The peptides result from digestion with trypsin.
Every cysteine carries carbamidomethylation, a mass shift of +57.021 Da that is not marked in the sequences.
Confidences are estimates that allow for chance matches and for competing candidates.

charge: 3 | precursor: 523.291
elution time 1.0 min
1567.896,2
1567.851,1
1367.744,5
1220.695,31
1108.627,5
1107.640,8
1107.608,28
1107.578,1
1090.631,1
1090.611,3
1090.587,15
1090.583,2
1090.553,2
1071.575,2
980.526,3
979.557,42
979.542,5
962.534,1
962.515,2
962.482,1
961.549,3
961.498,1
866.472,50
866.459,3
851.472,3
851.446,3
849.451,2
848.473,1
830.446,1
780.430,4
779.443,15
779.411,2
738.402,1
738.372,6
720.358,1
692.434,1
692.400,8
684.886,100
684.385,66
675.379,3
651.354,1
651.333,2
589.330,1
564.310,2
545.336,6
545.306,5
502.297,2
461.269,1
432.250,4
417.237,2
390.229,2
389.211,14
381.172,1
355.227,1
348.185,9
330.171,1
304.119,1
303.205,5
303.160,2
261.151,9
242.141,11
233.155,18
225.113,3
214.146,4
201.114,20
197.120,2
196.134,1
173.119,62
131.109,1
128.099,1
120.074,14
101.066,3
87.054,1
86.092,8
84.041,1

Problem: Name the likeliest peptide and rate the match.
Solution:
1. SLFLQLSSFLERK - 99%

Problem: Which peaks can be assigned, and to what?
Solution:
684.886 y11^2+ isotope
684.385 y11^2+
866.472 y7
979.557 y8
1220.695 y10
1107.608 y9
779.443 y6
1090.587 y9-17
348.185 b3
692.400 y5
545.336 y4
545.306 y9-18^2+
1367.744 y11
432.250 y3
961.549 y8-18
675.379 y5-17
502.297 internal LFLQ
849.451 y7-17
390.229 y6^2+
461.269 b4
848.473 y7-18
962.534 y8-17
589.330 b5

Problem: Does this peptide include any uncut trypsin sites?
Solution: Missed sites: 1, after R12.

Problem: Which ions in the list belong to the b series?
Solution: b3, b4 and b5.